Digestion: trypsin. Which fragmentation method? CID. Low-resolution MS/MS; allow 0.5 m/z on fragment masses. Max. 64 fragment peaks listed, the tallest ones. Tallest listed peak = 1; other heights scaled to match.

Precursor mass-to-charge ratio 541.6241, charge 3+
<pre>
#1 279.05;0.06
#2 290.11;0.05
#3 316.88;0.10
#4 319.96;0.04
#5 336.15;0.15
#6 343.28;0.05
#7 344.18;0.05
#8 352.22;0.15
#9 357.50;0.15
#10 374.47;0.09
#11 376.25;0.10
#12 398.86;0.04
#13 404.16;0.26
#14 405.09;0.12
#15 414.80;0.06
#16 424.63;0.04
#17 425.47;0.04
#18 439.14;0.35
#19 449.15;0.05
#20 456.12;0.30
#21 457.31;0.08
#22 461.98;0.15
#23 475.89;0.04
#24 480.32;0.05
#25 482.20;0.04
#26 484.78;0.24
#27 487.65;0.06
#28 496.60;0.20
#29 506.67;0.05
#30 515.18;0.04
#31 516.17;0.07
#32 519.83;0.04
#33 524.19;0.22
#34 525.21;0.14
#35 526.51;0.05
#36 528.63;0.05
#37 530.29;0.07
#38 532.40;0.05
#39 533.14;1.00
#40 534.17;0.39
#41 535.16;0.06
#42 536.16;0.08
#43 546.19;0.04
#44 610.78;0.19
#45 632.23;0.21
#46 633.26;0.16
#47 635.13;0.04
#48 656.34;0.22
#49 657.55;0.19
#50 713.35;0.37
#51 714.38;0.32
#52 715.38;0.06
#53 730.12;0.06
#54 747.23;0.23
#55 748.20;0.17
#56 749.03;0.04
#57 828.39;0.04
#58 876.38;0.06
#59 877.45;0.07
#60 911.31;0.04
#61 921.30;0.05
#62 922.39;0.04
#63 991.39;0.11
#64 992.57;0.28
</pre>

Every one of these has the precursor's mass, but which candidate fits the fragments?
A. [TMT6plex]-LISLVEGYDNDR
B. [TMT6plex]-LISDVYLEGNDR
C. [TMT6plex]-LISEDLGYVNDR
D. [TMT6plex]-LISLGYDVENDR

Answer: D, [TMT6plex]-LISLGYDVENDR. Matched b and y ion counts: 5 for A, 5 for B, 5 for C and 13 for D.

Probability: 99%
Fragment matches: 290.11 -> y2, 343.28 -> b1, 374.47 -> y6++, 404.16 -> y3, 439.14 -> b6++, 456.12 -> y7++ or b2, 496.60 -> b7++, 533.14 -> y4, 534.17 -> y4 isotope, 610.78 -> b9++, 632.23 -> y5, 656.34 -> b4, 713.35 -> b5, 747.23 -> y6, 876.38 -> b6, 991.39 -> b7